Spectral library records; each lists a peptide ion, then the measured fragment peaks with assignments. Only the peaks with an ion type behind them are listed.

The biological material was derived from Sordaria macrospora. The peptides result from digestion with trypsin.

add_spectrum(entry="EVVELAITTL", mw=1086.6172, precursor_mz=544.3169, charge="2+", data=[
    (86.097, 1000, "imm L/I"),
    (132.102, 346, "y1+"),
    (175.107, 120, "int TT-CO"),
    (185.093, 36, "int TT-H2O"),
    (201.123, 383, "a2+"),
    (203.102, 226, "int TT"),
    (211.108, 90, "b2-H2O+"),
    (215.139, 177, "y2-H2O+"),
    (229.118, 413, "b2+"),
    (233.149, 566, "y2+"),
    (243.135, 42, "int EL"),
    (310.175, 78, "b3-H2O+"),
    (314.172, 170, "int ELA"),
    (328.185, 47, "b3+"),
    (334.201, 51, "y3+"),
    (342.203, 139, "int VEL"),
    (439.218, 198, "b4-H2O+"),
    (457.233, 61, "b4+"),
    (552.300, 61, "b5-H2O+"),
    (570.308, 56, "b5+"),
    (641.348, 214, "b6+")
])
Match probability: 0.99

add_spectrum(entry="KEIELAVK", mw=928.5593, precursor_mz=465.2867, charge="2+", data=[
    (72.081, 339, "imm V"),
    (84.045, 62, "imm E-H2O"),
    (84.081, 1000, "imm K-NH3"),
    (86.097, 292, "imm L/I"),
    (101.108, 63, "a1+"),
    (102.055, 61, "imm E"),
    (129.102, 940, "y1-H2O+"),
    (130.086, 271, "y1-NH3+"),
    (147.113, 412, "y1+"),
    (215.139, 16, "int EI-CO"),
    (228.171, 16, "y2-H2O+"),
    (240.134, 113, "b2-H2O+"),
    (241.117, 77, "b2-NH3+"),
    (243.133, 77, "int EI"),
    (246.181, 135, "y2+"),
    (258.144, 50, "b2+"),
    (314.171, 46, "int ELA"),
    (317.218, 82, "y3+"),
    (356.218, 40, "int IEL"),
    (371.229, 22, "b3+"),
    (372.178, 38, "int EIE"),
    (413.239, 44, "int ELAV"),
    (427.255, 67, "int IELA"),
    (430.301, 74, "y4+"),
    (456.773, 306, "precursor-NH3++"),
    (483.241, 25, "b4-NH3+"),
    (485.260, 21, "int EIEL"),
    (500.272, 21, "b4+"),
    (541.330, 18, "y5-H2O+"),
    (559.342, 76, "y5+"),
    (596.331, 39, "b5-NH3+"),
    (613.353, 40, "b5+"),
    (667.365, 49, "b6-NH3+"),
    (672.428, 255, "y6+"),
    (684.396, 111, "b6+"),
    (765.443, 16, "b7-H2O+"),
    (783.455, 82, "b7+"),
    (801.472, 260, "y7+")
])
Match probability: 0.99